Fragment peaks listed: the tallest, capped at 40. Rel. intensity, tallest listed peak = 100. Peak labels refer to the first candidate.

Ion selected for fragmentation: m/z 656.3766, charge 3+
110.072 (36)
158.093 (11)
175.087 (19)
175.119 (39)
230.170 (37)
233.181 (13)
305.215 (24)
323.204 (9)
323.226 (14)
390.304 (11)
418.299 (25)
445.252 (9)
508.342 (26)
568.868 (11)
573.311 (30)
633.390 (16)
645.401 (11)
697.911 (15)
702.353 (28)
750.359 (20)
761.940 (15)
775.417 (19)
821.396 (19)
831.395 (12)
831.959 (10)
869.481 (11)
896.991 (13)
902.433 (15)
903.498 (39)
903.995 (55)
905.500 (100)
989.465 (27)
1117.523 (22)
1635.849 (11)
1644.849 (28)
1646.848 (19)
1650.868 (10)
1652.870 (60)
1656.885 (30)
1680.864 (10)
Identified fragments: y1-NH3 (158.093), y1 (175.119), tag ion (305.215), a1 (390.304), b1 (418.299), y4 (445.252), b5++ (568.868), y5 (573.311), b6++ (633.390), b7++ (697.911), y6 (702.353), b8++ (761.940), y11++ (775.417), y7 (831.395), y8 (902.433), y9 (989.465), y10 (1117.523)
Assignment: (+304.21)-LK(+304.21)QSAEEQAQAR, 99%
Modifications: a TMTpro tag on the N-terminus and a TMTpro tag on K2
Matched intensity: 35%
Species: Homo sapiens
Order not fixed by the main ion series: A9-A11

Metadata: The sample: organism: Homo sapiens; influenza A virus; strain: A549; material: cells; fraction: F14. Digestion was done with trypsin. Spectra were acquired by HCD fragmentation.